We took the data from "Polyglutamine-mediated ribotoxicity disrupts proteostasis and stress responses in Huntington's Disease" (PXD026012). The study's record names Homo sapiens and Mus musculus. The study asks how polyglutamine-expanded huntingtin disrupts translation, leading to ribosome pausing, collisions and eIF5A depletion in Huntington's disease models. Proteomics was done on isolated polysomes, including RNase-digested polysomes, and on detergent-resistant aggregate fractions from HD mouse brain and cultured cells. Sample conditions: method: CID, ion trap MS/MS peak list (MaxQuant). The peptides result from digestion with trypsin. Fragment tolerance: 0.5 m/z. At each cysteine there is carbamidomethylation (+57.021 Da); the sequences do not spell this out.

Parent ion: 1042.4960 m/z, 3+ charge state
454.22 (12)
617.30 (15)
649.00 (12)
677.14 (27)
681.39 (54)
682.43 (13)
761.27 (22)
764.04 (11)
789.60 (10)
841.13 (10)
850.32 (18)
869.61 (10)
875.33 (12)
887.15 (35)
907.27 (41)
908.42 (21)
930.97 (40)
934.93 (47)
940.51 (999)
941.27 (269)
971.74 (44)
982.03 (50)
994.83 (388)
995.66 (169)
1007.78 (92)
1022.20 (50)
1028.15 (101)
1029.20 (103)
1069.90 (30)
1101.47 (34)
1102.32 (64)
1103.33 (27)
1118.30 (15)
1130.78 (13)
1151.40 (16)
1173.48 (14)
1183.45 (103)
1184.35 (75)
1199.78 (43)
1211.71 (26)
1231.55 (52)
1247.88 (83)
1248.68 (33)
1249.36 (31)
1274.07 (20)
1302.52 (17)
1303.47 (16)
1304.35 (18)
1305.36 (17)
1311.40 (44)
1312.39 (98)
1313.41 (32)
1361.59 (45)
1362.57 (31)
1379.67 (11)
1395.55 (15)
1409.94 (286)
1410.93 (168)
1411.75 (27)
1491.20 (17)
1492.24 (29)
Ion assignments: 681.39 -> y6, 682.43 -> y6 M+1, 761.27 -> b6, 940.51 -> y23^3, 994.83 -> y24^3, 1028.15 -> y17^2, 1101.47 -> y18^2, 1183.45 -> y19^2, 1247.88 -> y20^2, 1409.94 -> y23^2
Interpretation: (+43.01)-TYPVQEYFLEDCIQMTHFVPPPKDK
Confidence: high
Modifications: carbamylation on the N-terminus
Elemental formula: C143H209N33O42S2
Precursor error: -0.4 ppm
Backbone bonds with an ion: 7 of 24
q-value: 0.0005
From protein: ATP-dependent RNA helicase A (DHX9, Q08211)
Residues: 567-591
Species: Homo sapiens
Order not fixed by the main ion series: P3-Q5, L9-V19, P20-K25